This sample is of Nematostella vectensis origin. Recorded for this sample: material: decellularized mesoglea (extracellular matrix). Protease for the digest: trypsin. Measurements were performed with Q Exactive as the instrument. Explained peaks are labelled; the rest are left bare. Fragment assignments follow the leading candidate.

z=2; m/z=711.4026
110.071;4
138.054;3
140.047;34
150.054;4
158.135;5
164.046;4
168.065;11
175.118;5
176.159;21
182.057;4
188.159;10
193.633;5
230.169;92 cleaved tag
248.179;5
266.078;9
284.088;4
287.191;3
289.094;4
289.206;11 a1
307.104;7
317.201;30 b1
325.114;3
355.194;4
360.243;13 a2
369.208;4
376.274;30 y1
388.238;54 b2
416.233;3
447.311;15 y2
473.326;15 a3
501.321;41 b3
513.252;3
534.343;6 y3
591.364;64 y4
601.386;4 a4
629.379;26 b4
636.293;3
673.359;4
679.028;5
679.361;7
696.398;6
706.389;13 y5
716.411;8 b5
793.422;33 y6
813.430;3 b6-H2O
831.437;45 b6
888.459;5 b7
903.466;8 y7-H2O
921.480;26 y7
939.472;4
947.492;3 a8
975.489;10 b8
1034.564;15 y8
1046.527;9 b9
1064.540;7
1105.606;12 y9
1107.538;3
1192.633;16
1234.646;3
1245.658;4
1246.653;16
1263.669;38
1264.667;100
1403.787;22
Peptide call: [+229.1629]-SAIQSN[+0.9840]GSAK[+229.1629]
Certainty: secure
Mods: a TMT 6/10/11-plex tag on the N-terminus, deamidation on N6 and a TMT 6/10/11-plex tag on K10
Molecular formula: C54[13C]8H106N14[15N]2O21
Theoretical neutral mass: 1420.7928 Da
Precursor mass error: -1.5 ppm
Share of listed intensity explained: 60%
Backbone bonds with an ion: 9 of 9
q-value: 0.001
Taxon: Nematostella vectensis
Precursor neutral mass: 1420.791 Da
Order not shown by the fragments: none